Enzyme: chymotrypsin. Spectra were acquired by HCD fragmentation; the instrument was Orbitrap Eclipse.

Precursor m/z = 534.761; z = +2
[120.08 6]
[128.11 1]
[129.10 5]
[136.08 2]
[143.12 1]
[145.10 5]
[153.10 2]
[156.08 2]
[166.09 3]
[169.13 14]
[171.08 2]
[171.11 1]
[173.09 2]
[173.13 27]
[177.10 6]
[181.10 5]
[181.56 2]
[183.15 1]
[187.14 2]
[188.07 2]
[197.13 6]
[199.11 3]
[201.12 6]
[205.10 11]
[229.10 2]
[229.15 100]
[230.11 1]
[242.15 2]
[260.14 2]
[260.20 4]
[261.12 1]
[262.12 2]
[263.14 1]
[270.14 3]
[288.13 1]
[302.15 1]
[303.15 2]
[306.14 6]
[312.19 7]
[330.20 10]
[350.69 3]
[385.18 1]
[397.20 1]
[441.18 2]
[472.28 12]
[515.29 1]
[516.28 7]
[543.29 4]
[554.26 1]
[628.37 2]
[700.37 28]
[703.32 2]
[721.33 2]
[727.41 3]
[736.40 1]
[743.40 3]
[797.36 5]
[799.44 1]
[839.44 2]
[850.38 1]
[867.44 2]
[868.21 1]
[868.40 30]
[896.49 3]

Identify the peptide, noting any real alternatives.
SIASRIDC[Carbamidomethyl]F (0.99)

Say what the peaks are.
120.08 imm(F), 166.09 y1, 173.13 a2, 201.12 b2, 515.29 b5, 628.37 b6, 743.40 b7, 797.36 y6, 850.38 y7-H2O, 868.40 y7

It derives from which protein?
Nucleolar protein 56 (NOP56, O00567), residues 377 to 385.

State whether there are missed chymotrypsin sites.
No site was missed.